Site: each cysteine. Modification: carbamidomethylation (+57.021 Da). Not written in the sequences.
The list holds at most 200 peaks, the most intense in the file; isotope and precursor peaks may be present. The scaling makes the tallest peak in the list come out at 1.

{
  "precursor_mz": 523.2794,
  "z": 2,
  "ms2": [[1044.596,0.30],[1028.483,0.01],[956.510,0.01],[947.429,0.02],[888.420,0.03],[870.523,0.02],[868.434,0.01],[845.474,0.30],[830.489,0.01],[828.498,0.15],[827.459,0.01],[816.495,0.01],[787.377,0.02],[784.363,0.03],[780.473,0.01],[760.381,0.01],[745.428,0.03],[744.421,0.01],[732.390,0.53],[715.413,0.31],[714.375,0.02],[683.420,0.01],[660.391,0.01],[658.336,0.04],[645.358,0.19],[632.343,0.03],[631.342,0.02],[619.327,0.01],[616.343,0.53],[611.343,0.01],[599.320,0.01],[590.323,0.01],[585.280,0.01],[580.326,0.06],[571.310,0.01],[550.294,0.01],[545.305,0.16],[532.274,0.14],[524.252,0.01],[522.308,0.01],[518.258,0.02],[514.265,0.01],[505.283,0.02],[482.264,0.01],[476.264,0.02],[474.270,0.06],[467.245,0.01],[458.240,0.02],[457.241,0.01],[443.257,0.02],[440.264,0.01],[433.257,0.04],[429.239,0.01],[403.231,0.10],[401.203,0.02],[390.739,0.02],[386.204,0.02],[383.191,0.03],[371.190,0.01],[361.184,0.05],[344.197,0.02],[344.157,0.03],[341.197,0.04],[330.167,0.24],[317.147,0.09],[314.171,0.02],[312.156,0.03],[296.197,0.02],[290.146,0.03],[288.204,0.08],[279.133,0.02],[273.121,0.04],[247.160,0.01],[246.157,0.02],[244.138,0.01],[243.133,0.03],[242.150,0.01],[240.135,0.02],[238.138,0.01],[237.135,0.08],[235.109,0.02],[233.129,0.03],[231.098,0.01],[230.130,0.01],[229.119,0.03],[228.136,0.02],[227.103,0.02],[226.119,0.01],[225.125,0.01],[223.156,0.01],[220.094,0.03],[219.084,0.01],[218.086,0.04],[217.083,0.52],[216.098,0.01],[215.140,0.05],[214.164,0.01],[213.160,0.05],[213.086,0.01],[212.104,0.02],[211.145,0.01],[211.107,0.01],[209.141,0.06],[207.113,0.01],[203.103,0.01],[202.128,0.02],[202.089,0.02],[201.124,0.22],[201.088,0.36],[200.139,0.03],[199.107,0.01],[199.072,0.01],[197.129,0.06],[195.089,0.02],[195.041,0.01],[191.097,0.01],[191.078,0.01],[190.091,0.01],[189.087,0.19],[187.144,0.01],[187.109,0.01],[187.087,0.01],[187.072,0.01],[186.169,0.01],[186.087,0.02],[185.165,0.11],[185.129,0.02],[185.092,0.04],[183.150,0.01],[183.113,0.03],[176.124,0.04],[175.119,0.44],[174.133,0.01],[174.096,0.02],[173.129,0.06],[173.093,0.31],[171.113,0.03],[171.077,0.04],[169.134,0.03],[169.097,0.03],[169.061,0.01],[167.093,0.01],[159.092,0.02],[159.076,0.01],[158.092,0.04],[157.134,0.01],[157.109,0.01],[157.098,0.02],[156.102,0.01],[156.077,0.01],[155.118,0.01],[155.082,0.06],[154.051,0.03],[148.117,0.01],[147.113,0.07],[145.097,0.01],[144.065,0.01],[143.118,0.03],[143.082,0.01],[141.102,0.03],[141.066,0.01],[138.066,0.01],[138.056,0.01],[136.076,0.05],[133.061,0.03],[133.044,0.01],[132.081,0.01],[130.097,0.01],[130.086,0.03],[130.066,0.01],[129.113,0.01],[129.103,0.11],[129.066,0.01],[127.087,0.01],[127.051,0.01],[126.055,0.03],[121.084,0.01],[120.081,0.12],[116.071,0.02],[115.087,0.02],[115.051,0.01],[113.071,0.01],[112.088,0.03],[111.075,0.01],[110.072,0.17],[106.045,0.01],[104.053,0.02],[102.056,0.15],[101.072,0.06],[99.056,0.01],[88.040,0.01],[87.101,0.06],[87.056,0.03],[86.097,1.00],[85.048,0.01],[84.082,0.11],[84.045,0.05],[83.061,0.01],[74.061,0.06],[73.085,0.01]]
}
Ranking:
1. AEISLELDR: 0.99
Molecular formula: C44H76N12O17 | Theoretical neutral mass: 1044.5451 Da | Share of listed intensity explained: 41% | Bond coverage: 7 of 8 | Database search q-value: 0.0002 | From protein: Glutamine synthetase (glnA3, A0ABY3Z7X3) | Location: 191-199 | Taxon: Streptomyces rimosus
Annotated peaks: 84.045 imm. E-H2O | 85.048 imm. E-H2O isotope | 86.097 imm. L/I | 87.101 imm. L/I isotope | 88.040 imm. D | 102.056 imm. E | 112.088 imm. R-NH3 | 129.113 imm. R | 157.109 y1-H2O | 158.092 y1-NH3 | 173.093 a2 | 174.096 a2 isotope | 175.119 y1 | 176.124 y1 isotope | 201.088 b2 | 202.089 b2 isotope | 273.121 y2-NH3 | 290.146 y2 | 312.156 internal EIS-H2O | 314.171 b3 | 330.167 internal EIS | 383.191 b4-H2O | 386.204 y3-NH3 | 401.203 b4 | 403.231 y3 | 514.265 y4-H2O | 532.274 y4 | 645.358 y5 | 714.375 y6-H2O | 732.390 y6 | 827.459 y7-H2O | 845.474 y7 | 956.510 y8-H2O

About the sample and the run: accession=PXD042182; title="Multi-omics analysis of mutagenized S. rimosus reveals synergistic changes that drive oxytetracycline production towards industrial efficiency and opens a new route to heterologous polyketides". organism=Streptomyces rimosus subsp. rimosus. Digestion of the proteins employed trypsin. The instrument in this experiment was Q Exactive HF. The software merged each recognised isotope cluster into one peak at charge 1.